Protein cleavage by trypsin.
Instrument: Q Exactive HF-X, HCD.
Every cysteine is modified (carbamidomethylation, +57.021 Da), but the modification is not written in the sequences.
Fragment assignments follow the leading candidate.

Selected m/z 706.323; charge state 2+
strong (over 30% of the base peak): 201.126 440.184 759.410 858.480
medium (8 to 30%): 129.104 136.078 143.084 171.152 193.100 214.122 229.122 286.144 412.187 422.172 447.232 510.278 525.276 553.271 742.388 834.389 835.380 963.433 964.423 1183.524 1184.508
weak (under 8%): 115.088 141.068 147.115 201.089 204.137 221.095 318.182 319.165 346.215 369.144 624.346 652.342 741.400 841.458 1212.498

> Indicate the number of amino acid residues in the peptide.
Peptide length = 12 residues.

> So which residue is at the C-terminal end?
It is lysine (K).

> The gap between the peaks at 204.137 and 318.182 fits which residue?
The distance between the peaks is 114.045, which fits the residue mass of asparagine (N), 114.043.

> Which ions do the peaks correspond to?
y1 (147.12); y2 (204.14); y3 (318.18); y7 (834.39); y8 (963.43); y10 (1183.52); b2 (229.12); b3 (286.14); y1-H2O (129.10); a2 (201.13); imm. Y (136.08)

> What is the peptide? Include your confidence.
DLGYECQVENGK [0.99]

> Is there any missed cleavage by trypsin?
It has none.